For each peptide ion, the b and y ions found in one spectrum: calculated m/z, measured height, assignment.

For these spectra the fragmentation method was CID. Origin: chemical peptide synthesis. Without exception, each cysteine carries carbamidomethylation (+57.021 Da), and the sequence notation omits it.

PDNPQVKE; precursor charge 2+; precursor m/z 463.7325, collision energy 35
148.06 <13> [y1],
213.09 <45> [b2],
276.16 <49> [y2],
327.13 <62> [b3],
357.69 <4> [y6^2+],
375.22 <18> [y3],
390.21 <8> [b7^2+],
424.18 <4> [b4],
503.28 <4> [y4],
552.24 <22> [b5],
600.34 <86> [y5],
651.31 <100> [b6],
714.38 <79> [y6],
779.40 <20> [b7],
829.41 <27> [y7]

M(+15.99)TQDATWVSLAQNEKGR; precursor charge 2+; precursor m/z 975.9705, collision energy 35
360.24 <4> [y3],
492.18 <9> [b4],
563.21 <4> [b5],
603.32 <13> [y5],
730.39 <22> [y13^2+],
731.38 <17> [y6],
787.90 <4> [y14^2+],
802.42 <48> [y7],
850.34 <9> [b7],
851.93 <9> [y15^2+],
902.45 <4> [y16^2+],
915.50 <26> [y8],
949.41 <22> [b8],
1002.53 <100> [y9],
1101.60 <52> [y10],
1287.68 <35> [y11],
1388.73 <22> [y12],
1459.77 <26> [y13],
1574.79 <9> [y14]

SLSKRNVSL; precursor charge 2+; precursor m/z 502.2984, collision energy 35
201.12 <24> [b2],
219.13 <14> [y2],
288.16 <5> [b3],
318.20 <2> [y3],
343.70 <3> [b6^2+],
358.72 <5> [y6^2+],
393.24 <42> [b7^2+],
402.24 <100> [y7^2+],
416.25 <5> [b4],
436.75 <38> [b8^2+],
458.78 <11> [y8^2+],
572.35 <7> [b5],
588.35 <22> [y5],
686.39 <7> [b6],
716.44 <13> [y6],
785.46 <26> [b7],
803.47 <62> [y7]

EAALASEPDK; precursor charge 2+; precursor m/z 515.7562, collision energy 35
201.09 <2> [b2],
272.12 <5> [b3],
359.19 <19> [y3],
380.20 <3> [y7^2+],
385.21 <7> [b4],
415.72 <5> [y8^2+],
456.25 <7> [b5],
488.24 <17> [y4],
543.28 <2> [b6],
575.27 <78> [y5],
646.30 <100> [y6],
672.32 <2> [b7],
759.39 <12> [y7],
830.43 <9> [y8]

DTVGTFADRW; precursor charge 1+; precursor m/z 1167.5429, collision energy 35
361.20 <12> [y2],
474.22 <1> [b5],
694.33 <1> [y5],
795.38 <1> [y6],
852.40 <2> [y7],
951.47 <3> [y8],
963.45 <11> [b9],
1052.52 <100> [y9]

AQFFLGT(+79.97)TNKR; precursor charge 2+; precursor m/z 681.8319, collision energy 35
200.10 <7> [b2],
303.21 <3> [y2],
347.17 <24> [b3],
378.67 <2> [y6^2+],
417.26 <10> [y3],
435.22 <5> [y7^2+],
494.24 <46> [b4],
508.75 <14> [y8^2+],
518.30 <31> [y4],
582.28 <45> [y9^2+],
594.78 <3> [b10^2+],
607.32 <23> [b5],
646.31 <12> [y10^2+],
664.35 <100> [b6],
699.32 <5> [y5],
756.34 <37> [y6],
845.36 <2> [b7],
869.42 <24> [y7],
946.41 <1> [b8],
1016.49 <18> [y8],
1060.45 <2> [b9],
1163.56 <13> [y9],
1188.54 <4> [b10]

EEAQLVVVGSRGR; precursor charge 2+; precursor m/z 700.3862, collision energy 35
232.14 <3> [y2],
259.09 <2> [b2],
316.19 <1> [y6^2+],
330.13 <4> [b3],
365.72 <3> [y7^2+],
415.25 <6> [y8^2+],
458.19 <8> [b4],
471.80 <6> [y9^2+],
475.27 <6> [y4],
532.30 <13> [y5],
535.83 <5> [y10^2+],
571.27 <100> [b5],
613.33 <3> [b12^2+],
631.36 <13> [y6],
635.86 <48> [y12^2+],
670.34 <20> [b6],
730.43 <19> [y7],
769.41 <11> [b7],
829.50 <14> [y8],
868.48 <2> [b8],
925.50 <20> [b9],
942.58 <7> [y9],
1012.53 <1> [b10],
1168.63 <5> [b11],
1225.65 <7> [b12]

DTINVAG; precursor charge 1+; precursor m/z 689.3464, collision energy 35
360.19 <3> [y4],
444.21 <7> [b4],
473.27 <2> [y5],
543.28 <100> [b5],
614.31 <73> [b6]